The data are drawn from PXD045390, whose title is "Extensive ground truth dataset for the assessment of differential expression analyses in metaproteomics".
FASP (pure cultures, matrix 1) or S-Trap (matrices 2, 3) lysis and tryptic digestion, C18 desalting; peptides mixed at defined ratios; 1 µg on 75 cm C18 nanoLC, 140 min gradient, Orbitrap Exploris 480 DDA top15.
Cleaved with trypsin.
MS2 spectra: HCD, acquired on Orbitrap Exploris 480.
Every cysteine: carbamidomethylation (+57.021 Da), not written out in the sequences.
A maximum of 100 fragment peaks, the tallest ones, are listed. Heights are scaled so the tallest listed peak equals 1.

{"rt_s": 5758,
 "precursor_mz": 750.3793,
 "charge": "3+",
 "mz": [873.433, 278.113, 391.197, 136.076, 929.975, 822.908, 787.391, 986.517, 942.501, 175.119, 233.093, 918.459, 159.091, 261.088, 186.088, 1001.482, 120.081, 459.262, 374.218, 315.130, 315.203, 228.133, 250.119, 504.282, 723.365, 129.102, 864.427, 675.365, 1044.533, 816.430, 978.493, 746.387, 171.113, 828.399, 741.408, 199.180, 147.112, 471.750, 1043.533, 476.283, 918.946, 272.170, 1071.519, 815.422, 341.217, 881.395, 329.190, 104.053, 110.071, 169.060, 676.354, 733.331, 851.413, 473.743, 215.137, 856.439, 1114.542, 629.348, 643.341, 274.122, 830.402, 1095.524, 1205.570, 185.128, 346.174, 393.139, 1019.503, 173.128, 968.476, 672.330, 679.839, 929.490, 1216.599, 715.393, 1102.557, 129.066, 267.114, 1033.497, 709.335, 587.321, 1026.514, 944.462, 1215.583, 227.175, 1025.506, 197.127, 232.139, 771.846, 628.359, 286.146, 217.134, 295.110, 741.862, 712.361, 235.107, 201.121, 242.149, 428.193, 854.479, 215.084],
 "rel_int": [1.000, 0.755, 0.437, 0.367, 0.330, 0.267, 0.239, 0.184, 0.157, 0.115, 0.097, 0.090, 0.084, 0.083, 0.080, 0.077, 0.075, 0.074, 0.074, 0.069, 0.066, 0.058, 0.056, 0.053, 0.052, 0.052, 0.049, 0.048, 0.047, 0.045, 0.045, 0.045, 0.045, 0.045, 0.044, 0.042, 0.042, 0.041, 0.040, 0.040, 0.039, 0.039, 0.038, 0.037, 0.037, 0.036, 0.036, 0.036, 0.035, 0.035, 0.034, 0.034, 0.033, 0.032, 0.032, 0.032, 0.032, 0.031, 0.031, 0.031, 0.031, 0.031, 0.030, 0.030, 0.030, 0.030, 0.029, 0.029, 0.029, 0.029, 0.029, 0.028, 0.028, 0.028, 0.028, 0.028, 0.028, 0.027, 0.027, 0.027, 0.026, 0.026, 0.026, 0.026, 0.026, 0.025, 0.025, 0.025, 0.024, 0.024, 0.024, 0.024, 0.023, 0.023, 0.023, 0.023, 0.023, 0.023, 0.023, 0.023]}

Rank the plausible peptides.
{"YNLITAAGSPLSDRDNVTWR": "99%"}

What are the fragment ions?
y16++ 873.433; b2+ 278.113; b3+ 391.197; immonium Y 136.076; y17++ 929.975; y15++ 822.908; y14++ 787.391; y18++ 986.517; y1+ 175.119; immonium W 159.091; b2-NH3+ 261.088; NL internal 228.133; a2+ 250.119; b4+ 504.282; y12++ 723.365; y16-H2O++ 864.427; LI-CO internal 199.180; y19++ 1043.533; NLI internal 341.217; y7++ 473.743; IT internal 215.137; y11++ 679.839; AG internal 129.066; b5-H2O+ 587.321; LI internal 227.175; IT-H2O internal 197.127
Another precursor seems to contribute: YNDEPCVAWLGNDGAGHFVK/3 at m/z 750.34, with y1+ 147.112; b3+ 393.139; y7+ 715.393; y9+ 944.462; y10+ 1001.482